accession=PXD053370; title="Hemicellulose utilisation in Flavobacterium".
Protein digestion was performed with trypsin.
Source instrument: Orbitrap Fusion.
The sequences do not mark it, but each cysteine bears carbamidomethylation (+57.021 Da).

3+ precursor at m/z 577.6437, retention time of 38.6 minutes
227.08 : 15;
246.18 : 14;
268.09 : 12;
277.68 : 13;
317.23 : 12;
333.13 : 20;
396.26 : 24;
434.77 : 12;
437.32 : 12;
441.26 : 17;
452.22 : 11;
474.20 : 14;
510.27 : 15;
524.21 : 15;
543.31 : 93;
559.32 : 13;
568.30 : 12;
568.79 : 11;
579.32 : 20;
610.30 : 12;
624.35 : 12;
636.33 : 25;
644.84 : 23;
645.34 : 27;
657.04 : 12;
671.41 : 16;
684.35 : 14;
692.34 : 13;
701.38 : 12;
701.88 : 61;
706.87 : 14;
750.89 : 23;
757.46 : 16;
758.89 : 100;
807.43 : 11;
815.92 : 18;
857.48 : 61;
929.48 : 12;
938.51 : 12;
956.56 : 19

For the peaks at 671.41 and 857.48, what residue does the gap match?
They sit 186.07 apart, and that matches tryptophan (W) (residue mass 186.08).

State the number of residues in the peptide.
15 amino acid residues.

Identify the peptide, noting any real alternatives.
#1 TLDLMNSVWKPAVEK (99%)

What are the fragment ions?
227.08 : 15 ?;
246.18 : 14 ?;
268.09 : 12 ?;
277.68 : 13 ?;
317.23 : 12 ?;
333.13 : 20 ?;
396.26 : 24 internal KPAV;
434.77 : 12 ?;
437.32 : 12 ?;
441.26 : 17 ?;
452.22 : 11 ?;
474.20 : 14 internal DLMN;
510.27 : 15 ?;
524.21 : 15 ?;
543.31 : 93 y5;
559.32 : 13 ?;
568.30 : 12 ?;
568.79 : 11 ?;
579.32 : 20 y10++;
610.30 : 12 ?;
624.35 : 12 ?;
636.33 : 25 y11-NH3++;
644.84 : 23 y11++;
645.34 : 27 y11++ iso1;
657.04 : 12 ?;
671.41 : 16 y6;
684.35 : 14 ?;
692.34 : 13 ?;
701.38 : 12 y12++;
701.88 : 61 ?;
706.87 : 14 ?;
750.89 : 23 ?;
757.46 : 16 ?;
758.89 : 100 y13++;
807.43 : 11 ?;
815.92 : 18 ?;
857.48 : 61 y7;
929.48 : 12 ?;
938.51 : 12 ?;
956.56 : 19 y8